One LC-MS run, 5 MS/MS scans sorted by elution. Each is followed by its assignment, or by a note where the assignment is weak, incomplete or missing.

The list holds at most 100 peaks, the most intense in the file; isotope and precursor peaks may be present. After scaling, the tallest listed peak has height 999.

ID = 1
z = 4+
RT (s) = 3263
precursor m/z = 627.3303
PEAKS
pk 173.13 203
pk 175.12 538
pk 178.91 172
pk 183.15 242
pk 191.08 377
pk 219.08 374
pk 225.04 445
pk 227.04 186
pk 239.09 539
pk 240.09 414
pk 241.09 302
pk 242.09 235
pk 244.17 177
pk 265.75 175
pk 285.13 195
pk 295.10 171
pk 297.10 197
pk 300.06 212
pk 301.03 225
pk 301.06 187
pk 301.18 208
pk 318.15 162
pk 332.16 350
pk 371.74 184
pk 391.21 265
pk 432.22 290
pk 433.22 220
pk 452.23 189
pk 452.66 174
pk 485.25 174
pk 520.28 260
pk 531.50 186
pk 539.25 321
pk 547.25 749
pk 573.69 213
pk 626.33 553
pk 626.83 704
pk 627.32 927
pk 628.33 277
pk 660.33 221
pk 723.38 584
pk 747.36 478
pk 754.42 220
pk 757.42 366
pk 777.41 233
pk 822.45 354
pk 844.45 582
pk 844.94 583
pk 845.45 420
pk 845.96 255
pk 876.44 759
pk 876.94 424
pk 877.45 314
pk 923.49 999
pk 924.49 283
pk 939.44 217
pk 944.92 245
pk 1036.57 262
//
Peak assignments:
ion	m/z
y1 +R	175.12
y3 +EQ	432.22
y4 +D	547.25
y5 +L	660.33
y6 +S	747.36
y15^2+	876.44
b6	754.42
b16^2+	923.49
y15-64^2+	844.45
y15-64^2+ isotope	844.94
y15-64^2+ 2nd isotope	845.45
y15-64^2+ 3rd isotope	845.96
y15^2+ isotope	876.94
y15^2+ 2nd isotope	877.45
Best candidate: LKLDFHPHRPLLSGM[+15.9949]SLDEQR selected as M+1 (probable, 85%)
Protein match: Uncharacterized protein (NITMOv2_3355, A0A0K2GGJ7)
Protein positions: 35-55
Protein's organism: Nitrospira moscoviensis

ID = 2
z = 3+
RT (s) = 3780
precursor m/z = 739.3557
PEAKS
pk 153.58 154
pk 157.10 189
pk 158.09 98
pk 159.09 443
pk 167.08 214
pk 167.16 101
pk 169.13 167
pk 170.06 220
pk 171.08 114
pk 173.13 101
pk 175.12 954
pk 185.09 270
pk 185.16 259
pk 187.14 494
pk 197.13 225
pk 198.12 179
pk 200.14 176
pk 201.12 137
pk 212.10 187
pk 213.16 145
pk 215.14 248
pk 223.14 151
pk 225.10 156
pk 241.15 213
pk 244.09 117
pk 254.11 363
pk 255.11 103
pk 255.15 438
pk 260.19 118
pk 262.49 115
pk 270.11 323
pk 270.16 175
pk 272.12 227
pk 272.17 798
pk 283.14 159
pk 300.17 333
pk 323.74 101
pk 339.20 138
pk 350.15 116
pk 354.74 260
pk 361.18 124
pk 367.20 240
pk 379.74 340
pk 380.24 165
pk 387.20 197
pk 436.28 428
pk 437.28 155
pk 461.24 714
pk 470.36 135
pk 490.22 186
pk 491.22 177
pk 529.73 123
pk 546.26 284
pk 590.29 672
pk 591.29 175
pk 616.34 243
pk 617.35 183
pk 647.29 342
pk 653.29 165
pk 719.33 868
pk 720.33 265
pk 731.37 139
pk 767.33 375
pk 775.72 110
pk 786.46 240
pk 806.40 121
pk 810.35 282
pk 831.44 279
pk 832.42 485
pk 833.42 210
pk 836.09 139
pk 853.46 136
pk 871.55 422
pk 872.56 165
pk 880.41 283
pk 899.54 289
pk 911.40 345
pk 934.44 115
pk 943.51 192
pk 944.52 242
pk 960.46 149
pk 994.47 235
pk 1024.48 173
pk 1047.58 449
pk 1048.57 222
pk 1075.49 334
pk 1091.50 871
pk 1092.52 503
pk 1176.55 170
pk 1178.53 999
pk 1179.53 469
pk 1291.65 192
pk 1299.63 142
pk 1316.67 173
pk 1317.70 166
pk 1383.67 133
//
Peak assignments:
ion	m/z
y1 +R	175.12
y5	461.24
y6 +E	590.29
y7 +E	719.33
y8 +L	832.42
y9 +Q	960.46
y10 +D	1075.49
y11 +T	1176.55
b2 +LT	215.14
b8	853.46
b12	1383.67
y1-17	158.09
y3-17	300.17
y4-17	387.20
y10-17^2+	529.73
b2-18	197.13
a2	187.14
imm. W	159.09
y6 isotope	591.29
y7 isotope	720.33
y8 isotope	833.42
Best candidate: LTTSLQ[+0.9840]HAWTDQLEEGSAAR selected as M+1 (likely, 80%) / LTTSLQHAWTDQLEEGSAAR selected as M+2 (unlikely, 10%)
The 1 Da shift has two readings: isotope or deamidation.
Protein match: TPM domain-containing protein (NITMOv2_3680, A0A0K2GHH3)
Protein positions: 234-253
Protein's organism: Nitrospira moscoviensis

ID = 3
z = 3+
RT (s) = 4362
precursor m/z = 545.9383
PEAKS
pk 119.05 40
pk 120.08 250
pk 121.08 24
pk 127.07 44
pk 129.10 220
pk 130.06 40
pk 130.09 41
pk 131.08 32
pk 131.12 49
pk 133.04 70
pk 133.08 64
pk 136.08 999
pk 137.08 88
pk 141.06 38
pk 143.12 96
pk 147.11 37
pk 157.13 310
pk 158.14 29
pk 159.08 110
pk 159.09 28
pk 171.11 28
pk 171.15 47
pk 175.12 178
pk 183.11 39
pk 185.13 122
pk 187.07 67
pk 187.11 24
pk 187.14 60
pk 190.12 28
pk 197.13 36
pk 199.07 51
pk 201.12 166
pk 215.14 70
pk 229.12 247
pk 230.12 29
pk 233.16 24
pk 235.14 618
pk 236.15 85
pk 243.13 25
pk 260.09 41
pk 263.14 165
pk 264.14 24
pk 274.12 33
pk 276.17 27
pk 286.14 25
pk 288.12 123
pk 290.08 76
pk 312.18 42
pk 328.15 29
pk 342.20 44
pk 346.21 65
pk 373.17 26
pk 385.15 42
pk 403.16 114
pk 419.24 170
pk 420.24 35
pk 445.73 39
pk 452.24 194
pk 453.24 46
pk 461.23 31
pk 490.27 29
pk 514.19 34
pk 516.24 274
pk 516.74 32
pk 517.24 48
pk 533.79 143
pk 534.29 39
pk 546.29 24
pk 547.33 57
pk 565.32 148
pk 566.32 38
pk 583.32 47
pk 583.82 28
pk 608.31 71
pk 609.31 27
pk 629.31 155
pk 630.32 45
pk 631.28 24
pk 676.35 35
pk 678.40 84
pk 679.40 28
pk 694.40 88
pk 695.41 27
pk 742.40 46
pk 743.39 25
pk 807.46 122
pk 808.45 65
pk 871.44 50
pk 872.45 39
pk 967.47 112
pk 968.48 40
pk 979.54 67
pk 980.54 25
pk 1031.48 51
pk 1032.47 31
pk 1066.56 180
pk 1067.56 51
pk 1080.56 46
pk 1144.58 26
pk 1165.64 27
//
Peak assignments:
ion	m/z
y1 +R	175.12
y2 +H	312.18
y4 +GM[+15.9949]	516.24
y5 +I	629.31
y6 +L	742.40
y7 +E	871.44
y8 +C[+57.0215]	1031.48
y9 +L	1144.58
b2 +YV	263.14
y4-64	452.24
y5-64	565.32
y6-64	678.40
y8-64	967.47
y9-64	1080.56
a2	235.14
int(VEL)	342.20
int(ELC[+57.0215]-18)	385.15
int(ELC[+57.0215])	403.16
imm. C(cam)	133.04
imm. Y	136.08
imm. Y isotope	137.08
a2 isotope	236.15
b2 isotope	264.14
y4-64 isotope	453.24
y4 isotope	517.24
y5-64 isotope	566.32
y5 isotope	630.32
y6-64 isotope	679.40
y7 isotope	872.45
y8-64 isotope	968.48
Best candidate: YVVELC[+57.0215]ELIGM[+15.9949]HR selected as M+1 (confident, 99%)
Protein match: S-adenosylmethionine decarboxylase (NITMOv2_0590, A0A0K2G7S7)
Protein positions: 59-71
Protein's organism: Nitrospira moscoviensis

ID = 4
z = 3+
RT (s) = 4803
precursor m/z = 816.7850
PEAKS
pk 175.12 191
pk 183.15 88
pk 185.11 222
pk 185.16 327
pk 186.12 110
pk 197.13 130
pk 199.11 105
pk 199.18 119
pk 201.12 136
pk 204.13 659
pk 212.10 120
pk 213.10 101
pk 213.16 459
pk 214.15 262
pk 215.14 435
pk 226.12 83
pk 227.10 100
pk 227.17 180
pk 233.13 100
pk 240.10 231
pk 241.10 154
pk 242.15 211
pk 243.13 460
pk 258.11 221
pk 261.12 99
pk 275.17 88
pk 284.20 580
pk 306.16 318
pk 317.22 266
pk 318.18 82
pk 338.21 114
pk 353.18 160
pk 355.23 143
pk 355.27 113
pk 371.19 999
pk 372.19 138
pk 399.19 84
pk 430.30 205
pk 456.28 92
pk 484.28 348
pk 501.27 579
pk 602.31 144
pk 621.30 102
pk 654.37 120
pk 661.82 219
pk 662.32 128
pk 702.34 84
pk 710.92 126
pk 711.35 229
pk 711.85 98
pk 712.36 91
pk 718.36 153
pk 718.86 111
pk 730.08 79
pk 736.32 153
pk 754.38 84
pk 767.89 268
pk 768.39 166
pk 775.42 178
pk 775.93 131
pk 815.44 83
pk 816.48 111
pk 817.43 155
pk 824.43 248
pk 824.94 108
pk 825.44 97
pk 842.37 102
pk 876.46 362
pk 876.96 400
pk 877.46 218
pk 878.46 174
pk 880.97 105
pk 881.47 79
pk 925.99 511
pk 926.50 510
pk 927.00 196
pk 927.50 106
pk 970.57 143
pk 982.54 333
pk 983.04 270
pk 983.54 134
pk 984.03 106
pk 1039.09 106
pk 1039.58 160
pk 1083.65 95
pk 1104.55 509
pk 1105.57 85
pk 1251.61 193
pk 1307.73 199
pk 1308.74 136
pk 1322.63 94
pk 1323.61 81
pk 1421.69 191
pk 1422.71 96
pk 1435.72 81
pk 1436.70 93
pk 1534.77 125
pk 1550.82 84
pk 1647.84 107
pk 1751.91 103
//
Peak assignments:
ion	m/z
y2 +GK	204.13
y3 +I	317.22
y4 +L	430.30
y9	970.57
y10 +L	1083.65
y12 +SH	1307.73
y12^2+	654.37
y13^2+ +I	710.92
y14^2+ +E	775.42
y16 +SD	1751.91
y16^2+	876.46
y17^2+ +V	925.99
y18^2+ +I	982.54
y19^2+ +L	1039.09
b2 +IE	243.13
b3 +Q	371.19
b4 +L	484.28
y2-18	186.12
y15-17	1647.84
y15-17^2+	824.43
b3-18	353.18
a2	215.14
a4	456.28
int(LIG)	284.20
int(QLI)	355.23
b3 isotope	372.19
y14^2+ isotope	775.93
y15-17^2+ isotope	824.94
y15-17^2+ 2nd isotope	825.44
y16^2+ isotope	876.96
y16^2+ 2nd isotope	877.46
y17^2+ isotope	926.50
y17^2+ 2nd isotope	927.00
y17^2+ 3rd isotope	927.50
y18^2+ isotope	983.04
y18^2+ 2nd isotope	983.54
y19^2+ isotope	1039.58
y12 isotope	1308.74
Best candidate: IEQLIVSDEISHLRPTADLIGK selected as M+1 (confident, 99%)
Protein match: Phosphoglucosamine mutase (glmM, A0A0K2GC66)
Protein positions: 136-157
Protein's organism: Nitrospira moscoviensis

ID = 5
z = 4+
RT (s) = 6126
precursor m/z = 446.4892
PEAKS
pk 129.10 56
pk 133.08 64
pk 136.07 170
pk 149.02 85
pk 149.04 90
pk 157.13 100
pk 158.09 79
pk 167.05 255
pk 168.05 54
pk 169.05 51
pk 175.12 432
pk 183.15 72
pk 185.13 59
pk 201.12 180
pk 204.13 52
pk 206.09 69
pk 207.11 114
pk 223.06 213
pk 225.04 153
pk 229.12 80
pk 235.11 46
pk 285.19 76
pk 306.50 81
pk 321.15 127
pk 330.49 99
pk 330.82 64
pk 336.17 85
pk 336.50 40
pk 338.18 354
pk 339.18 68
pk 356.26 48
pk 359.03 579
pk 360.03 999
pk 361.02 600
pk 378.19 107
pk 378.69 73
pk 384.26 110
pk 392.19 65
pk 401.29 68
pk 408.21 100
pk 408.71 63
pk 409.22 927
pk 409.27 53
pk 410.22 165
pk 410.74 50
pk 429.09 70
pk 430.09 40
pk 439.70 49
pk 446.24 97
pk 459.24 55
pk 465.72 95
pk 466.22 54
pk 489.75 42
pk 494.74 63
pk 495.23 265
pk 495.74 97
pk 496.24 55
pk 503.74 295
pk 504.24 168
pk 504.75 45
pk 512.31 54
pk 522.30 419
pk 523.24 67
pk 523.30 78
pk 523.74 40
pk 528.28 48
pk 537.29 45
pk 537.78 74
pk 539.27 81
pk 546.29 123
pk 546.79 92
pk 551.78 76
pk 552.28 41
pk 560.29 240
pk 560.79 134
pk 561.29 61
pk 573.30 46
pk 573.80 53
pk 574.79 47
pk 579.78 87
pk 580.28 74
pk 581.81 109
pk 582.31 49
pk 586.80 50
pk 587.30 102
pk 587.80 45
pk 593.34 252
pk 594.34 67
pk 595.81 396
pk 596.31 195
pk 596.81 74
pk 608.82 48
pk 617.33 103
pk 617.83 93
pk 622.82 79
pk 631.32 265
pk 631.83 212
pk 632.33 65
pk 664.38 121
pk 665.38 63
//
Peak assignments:
ion	m/z
y1 +R	175.12
y2 +Y	338.18
y3 +A	409.22
y4 +L	522.30
y5 +A	593.34
y6 +A	664.38
y8^2+ +D[+37.9469]L	465.72
y9^2+ +D	523.24
y10^2+ +L	579.78
b3 +KGV	285.19
b4 +V	384.26
b5 +Q	512.31
b9^2+	503.74
b10^2+ +L	560.29
b11^2+ +A	595.81
b12^2+ +A	631.32
y1-17	158.09
y2-17	321.15
y3-17	392.19
b9-18^2+	494.74
b9-17^2+	495.23
b10-17^2+	551.78
b11-18^2+	586.80
b11-17^2+	587.30
b12-17^2+	622.82
a4	356.26
int(LA-28)	157.13
int(LA)	185.13
int(LD-28)	201.12
int(AY-28)	207.11
int(LD)	229.12
int(AY)	235.11
imm. Y	136.07
y2 isotope	339.18
y3 isotope	410.22
y8^2+ isotope	466.22
b9^2+ isotope	504.24
b9^2+ 2nd isotope	504.75
y4 isotope	523.30
y9^2+ isotope	523.74
b10-17^2+ isotope	552.28
b10^2+ isotope	560.79
b10^2+ 2nd isotope	561.29
y10^2+ isotope	580.28
b11-17^2+ isotope	587.80
y5 isotope	594.34
b11^2+ isotope	596.31
b11^2+ 2nd isotope	596.81
b12^2+ isotope	631.83
b12^2+ 2nd isotope	632.33
y6 isotope	665.38
Best candidate: KGVVQILDDLAALAYR + a calcium ion in place of two protons (+37.947 Da) (site open) (probable, 90%)
Protein match: Viral histone-like protein (hupB, A0A0K2GIF8)
Protein positions: 23-38
Protein's organism: Nitrospira moscoviensis

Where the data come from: Sample origin: Nitrospira moscoviensis. Digestion protease: trypsin. Which instrument? Q Exactive.